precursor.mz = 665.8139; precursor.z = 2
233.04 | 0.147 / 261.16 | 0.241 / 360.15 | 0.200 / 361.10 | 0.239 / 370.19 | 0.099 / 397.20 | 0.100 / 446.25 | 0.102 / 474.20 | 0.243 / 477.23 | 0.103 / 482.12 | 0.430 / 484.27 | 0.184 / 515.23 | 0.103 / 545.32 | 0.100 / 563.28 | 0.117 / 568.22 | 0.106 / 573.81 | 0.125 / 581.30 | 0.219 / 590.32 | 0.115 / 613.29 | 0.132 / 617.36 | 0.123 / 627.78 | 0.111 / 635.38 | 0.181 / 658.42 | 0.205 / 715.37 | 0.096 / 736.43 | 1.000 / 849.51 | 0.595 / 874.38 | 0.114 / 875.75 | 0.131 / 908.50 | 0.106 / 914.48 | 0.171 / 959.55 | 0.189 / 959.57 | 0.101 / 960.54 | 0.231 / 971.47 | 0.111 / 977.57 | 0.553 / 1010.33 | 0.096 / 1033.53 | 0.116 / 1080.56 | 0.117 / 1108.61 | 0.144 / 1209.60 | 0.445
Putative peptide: C[Cysteinyl]MQLTDFILK [fairly confident]
Modifications: cysteinylation on C1
Error: +0.1 ppm
Intensity explained: 43%
Bonds covered: 5 of 9
Protein match: Large ribosomal subunit protein eL14 (RPL14, P50914)
Protein's organism: Homo sapiens
Observed mass: 1329.613 Da
Residues whose order the peaks leave open: D6-K10
Ion assignments:
482.12,b3
617.36,y5-18
635.38,y5
736.43,y6
849.51,y7
959.55,y8-18
960.54,y8-17
977.57,y8
1108.61,y9

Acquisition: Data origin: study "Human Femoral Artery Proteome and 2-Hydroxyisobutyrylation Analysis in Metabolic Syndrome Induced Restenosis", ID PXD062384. Sample: Homo sapiens. Enzymatic digestion was performed using trypsin. For these measurements the instrument was timsTOF Pro. Note that fragments of known charge are reported as if singly charged.